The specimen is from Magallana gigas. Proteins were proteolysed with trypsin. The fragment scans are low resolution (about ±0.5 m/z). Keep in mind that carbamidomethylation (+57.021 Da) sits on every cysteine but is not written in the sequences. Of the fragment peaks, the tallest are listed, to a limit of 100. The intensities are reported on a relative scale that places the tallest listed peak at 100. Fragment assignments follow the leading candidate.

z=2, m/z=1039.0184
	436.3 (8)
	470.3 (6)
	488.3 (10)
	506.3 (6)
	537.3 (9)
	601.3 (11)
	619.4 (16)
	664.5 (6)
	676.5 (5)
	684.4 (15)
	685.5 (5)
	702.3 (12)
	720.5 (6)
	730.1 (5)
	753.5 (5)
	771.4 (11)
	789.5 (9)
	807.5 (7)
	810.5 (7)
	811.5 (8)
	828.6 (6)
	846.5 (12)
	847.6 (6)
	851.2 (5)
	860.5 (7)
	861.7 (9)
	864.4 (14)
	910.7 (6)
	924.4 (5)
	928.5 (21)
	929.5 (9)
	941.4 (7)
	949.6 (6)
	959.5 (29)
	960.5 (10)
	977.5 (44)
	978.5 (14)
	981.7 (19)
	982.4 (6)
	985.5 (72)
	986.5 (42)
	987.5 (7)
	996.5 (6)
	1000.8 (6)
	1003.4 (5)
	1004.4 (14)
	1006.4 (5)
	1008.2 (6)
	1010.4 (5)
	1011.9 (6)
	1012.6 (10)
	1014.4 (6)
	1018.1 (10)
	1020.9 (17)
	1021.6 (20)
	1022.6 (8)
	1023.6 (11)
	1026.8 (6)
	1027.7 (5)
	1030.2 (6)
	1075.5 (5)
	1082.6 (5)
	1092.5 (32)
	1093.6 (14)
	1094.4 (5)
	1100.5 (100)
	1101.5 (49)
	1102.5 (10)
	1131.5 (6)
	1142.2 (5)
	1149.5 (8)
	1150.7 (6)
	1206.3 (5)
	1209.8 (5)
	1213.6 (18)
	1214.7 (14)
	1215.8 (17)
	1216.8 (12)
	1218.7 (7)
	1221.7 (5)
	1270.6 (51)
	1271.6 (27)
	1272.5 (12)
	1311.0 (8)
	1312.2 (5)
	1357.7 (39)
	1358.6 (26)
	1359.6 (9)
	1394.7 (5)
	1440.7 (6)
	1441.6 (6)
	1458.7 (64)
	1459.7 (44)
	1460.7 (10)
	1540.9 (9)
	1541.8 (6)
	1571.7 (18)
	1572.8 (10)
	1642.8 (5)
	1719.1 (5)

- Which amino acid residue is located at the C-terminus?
  Lysine, K.

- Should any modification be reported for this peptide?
  The answer is no.

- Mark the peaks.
  436.3 is y4, 537.3 is y5, 684.4 is y6, 928.5 is y8, 985.5 is y9, 1100.5 is y10, 1213.6 is y11, 1270.6 is y12, 1357.7 is y13, 1458.7 is y14, 1571.7 is y15, 506.3 is b5, 619.4 is b6, 720.5 is b7, 807.5 is b8, 864.4 is b9, 977.5 is b10, 1092.5 is b11, 1149.5 is b12, 1540.9 is b15, 1082.6 is y10-18, 1440.7 is y14-18, 488.3 is b5-18, 601.3 is b6-18, 702.3 is b7-18, 789.5 is b8-18, 846.5 is b9-18, 959.5 is b10-18, 1131.5 is b12-18, 1218.7 is a13, 1030.2 is prec-18^2, 685.5 is y6 isotope, 847.6 is b9-18 isotope, 929.5 is y8 isotope, 960.5 is b10-18 isotope, 978.5 is b10 isotope, 986.5 is y9 isotope, 1093.6 is b11 isotope, 1101.5 is y10 isotope, 1150.7 is b12 isotope, 1214.7 is y11 isotope, 1271.6 is y12 isotope, 1358.6 is y13 isotope, 1459.7 is y14 isotope, 1541.8 is b15 isotope, 1572.8 is y15 isotope

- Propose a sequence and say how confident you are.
  #1 SGLTFITSGIDGPFFTSAMK (99%)

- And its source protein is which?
  Serum paraoxonase/arylesterase 1 (CGI_10014696, K1QZ55), residues 23 to 42.

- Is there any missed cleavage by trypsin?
  It has none.

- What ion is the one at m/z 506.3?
  The peak at m/z 506.3 is the ion b5, which here means the first 5 residues (SGLTF), charge 1+.